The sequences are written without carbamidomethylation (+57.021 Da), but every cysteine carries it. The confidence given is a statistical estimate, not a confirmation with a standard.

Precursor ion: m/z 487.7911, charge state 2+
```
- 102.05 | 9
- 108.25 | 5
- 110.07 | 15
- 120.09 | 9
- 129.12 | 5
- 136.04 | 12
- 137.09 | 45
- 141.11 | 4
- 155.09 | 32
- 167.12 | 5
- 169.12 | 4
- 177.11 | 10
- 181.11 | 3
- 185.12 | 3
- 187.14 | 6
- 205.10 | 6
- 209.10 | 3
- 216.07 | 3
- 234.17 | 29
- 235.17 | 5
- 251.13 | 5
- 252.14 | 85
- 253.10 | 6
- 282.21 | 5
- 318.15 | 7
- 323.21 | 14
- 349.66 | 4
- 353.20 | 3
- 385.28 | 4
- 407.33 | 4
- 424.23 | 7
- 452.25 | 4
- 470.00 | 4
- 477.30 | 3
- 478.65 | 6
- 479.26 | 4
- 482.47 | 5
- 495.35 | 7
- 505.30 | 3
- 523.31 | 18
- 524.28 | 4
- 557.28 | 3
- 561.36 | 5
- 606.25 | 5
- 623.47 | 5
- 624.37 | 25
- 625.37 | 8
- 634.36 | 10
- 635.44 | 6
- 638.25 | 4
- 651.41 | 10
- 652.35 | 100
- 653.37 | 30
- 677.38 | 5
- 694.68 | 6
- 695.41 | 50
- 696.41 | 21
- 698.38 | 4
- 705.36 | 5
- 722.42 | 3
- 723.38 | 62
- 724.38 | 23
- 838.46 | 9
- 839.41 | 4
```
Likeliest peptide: R[Label:13C(6)15N(4)]LGSVEAPK[Label:13C(6)15N(2)]
Posterior probability: 99%
Modifications: a heavy SILAC label on R1 and a heavy SILAC label on K9
Molecular formula: C29[13C]12H73N7[15N]6O13
Precursor error: +0.1 ppm
Bonds covered: 7 of 8
Source protein: 28S rRNA (cytosine(4447)-C(5))-methyltransferase (NOP2, P46087)
Organism: Homo sapiens
Precursor neutral mass: 973.568 Da
Annotation: y1-H2O at 137.09 | y1 at 155.09 | y2-H2O at 234.17 | y2 or a2 at 252.14 | y3 at 323.21 | b4 at 424.23 | y4 at 452.25 | a5 at 495.35 | b5-H2O at 505.30 | b5 at 523.31 | b5 13C at 524.28 | a6 at 624.37 | b6-H2O at 634.36 | y6 at 638.25 | b6 at 652.35 | b6 13C at 653.37 | y7-H2O at 677.38 | y7 at 695.41 | y7 13C at 696.41 | b7-H2O at 705.36 | b7 at 723.38 | b7 13C at 724.38

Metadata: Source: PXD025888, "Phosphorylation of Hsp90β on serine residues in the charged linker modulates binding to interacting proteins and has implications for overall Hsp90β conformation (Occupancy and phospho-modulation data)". Derived from Homo sapiens. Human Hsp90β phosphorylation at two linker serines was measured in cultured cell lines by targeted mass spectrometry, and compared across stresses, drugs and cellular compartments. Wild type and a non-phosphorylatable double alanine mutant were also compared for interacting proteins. What were the spectra measured on? Orbitrap Fusion. MS2 resolution: low (0.5 m/z tolerance).